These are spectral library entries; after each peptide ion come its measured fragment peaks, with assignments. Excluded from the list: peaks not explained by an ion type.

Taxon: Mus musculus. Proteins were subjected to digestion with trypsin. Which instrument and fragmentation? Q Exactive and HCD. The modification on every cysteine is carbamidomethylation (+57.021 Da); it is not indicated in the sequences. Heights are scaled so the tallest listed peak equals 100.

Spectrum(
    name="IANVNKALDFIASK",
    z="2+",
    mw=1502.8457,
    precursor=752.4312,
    ions=[(120.081,32.6,"F immonium"),(129.103,37.0,"y1-H2O"),(130.086,11.6,"y1-NH3"),(147.112,53.8,"y1"),(157.134,16.5,"a2"),(185.129,38.4,"b2"),(186.124,15.4,"int NV-CO"),(214.117,14.3,"int NV"),(216.135,8.9,"y2-H2O"),(234.144,88.1,"y2"),(299.171,90.8,"b3"),(305.181,99.6,"y3"),(370.246,40.3,"a4"),(398.240,28.9,"b4"),(418.264,11.7,"y4"),(512.285,11.3,"b5"),(543.804,11.6,"b10++"),(565.336,61.8,"y5"),(623.348,9.1,"b6-NH3"),(660.369,99.8,"y12++"),(680.363,13.6,"y6"),(687.382,11.6,"y13-NH3++"),(695.880,61.9,"y13++"),(743.419,28.4,"prec-H2O++"),(743.909,61.5,"prec-NH3++"),(793.442,34.2,"y7"),(824.499,24.7,"b8"),(864.481,84.8,"y8"),(939.524,42.0,"b9"),(992.575,39.1,"y9"),(1086.597,35.8,"b10"),(1106.618,100.0,"y10"),(1199.679,15.7,"b11"),(1205.689,26.9,"y11"),(1270.711,14.0,"b12")]
)
Posterior probability: 0.99